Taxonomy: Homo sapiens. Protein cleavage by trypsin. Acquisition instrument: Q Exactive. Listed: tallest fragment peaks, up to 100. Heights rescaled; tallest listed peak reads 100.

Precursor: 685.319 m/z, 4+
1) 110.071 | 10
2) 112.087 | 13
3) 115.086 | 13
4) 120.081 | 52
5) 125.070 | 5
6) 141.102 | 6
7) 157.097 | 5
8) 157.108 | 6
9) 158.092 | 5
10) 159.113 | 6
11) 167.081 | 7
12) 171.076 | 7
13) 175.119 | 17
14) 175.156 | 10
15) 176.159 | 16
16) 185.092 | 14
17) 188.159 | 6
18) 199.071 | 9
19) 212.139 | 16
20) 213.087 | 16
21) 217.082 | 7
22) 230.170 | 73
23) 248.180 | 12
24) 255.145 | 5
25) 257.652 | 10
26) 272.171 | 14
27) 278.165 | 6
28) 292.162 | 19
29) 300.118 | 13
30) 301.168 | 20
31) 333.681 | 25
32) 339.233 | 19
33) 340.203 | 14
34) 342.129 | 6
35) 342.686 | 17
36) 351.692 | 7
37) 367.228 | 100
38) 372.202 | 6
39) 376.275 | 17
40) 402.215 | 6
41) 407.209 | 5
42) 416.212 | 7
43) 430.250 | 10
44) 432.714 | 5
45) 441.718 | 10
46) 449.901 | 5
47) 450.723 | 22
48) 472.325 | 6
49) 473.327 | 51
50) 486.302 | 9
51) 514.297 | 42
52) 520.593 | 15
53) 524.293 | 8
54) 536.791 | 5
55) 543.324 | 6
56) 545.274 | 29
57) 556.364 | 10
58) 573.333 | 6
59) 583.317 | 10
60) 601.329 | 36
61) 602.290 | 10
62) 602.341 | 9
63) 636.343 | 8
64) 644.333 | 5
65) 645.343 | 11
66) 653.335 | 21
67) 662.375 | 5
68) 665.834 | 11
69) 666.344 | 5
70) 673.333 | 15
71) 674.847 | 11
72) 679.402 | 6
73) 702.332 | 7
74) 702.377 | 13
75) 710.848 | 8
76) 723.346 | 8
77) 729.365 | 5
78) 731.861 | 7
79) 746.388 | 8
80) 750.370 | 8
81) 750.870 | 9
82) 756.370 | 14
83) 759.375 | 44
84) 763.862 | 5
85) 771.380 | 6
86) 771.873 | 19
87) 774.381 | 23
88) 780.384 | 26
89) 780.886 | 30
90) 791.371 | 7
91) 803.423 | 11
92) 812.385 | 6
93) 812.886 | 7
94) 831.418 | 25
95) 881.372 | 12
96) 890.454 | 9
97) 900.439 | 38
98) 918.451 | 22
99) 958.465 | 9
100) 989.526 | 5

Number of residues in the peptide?
21 residues.

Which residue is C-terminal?
Arginine, written R.

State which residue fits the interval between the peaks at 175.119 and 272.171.
Subtraction gives 97.052, which matches the residue mass of proline (P) (97.053).

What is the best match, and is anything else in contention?
1. (tmt)-HFSTESVPDEEGRQS(ph)PAM(ox)RPR (prob. 95%)

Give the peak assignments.
110.071 imm. H; 112.087 imm. R-NH3; 120.081 imm. F; 157.108 y1-H2O; 158.092 y1-NH3; 175.119 y1; 230.170 whole tag; 255.145 y2-NH3; 257.652 b2²⁺; 272.171 y2; 292.162 b3-H2O²⁺; 301.168 b3²⁺; 339.233 a1; 340.203 y6-CH4SO²⁺; 342.129 internal-PDE; 342.686 b4-H2O²⁺; 351.692 b4²⁺; 367.228 b1; 372.202 y6²⁺; 407.209 b5-H2O²⁺; 416.212 b5²⁺; 450.723 b6-H2O²⁺; 486.302 a2; 514.297 b2; 573.333 a3; 583.317 b3-H2O; 601.329 b3; 679.402 y6-CH4SO; 702.377 b4; 803.423 a5; 812.385 y14-H3PO4²⁺; 812.886 y14-H3PO4²⁺ isotope; 831.418 b5; 890.454 a6; 900.439 b6-H2O; 918.451 b6

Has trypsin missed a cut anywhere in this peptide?
1 in total, after R13.

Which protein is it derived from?
Microtubule-associated serine/threonine-protein kinase 2 (MAST2, Q6P0Q8), residues 276 to 296.

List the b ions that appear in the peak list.
b1, b2, b3, b4, b5 and b6.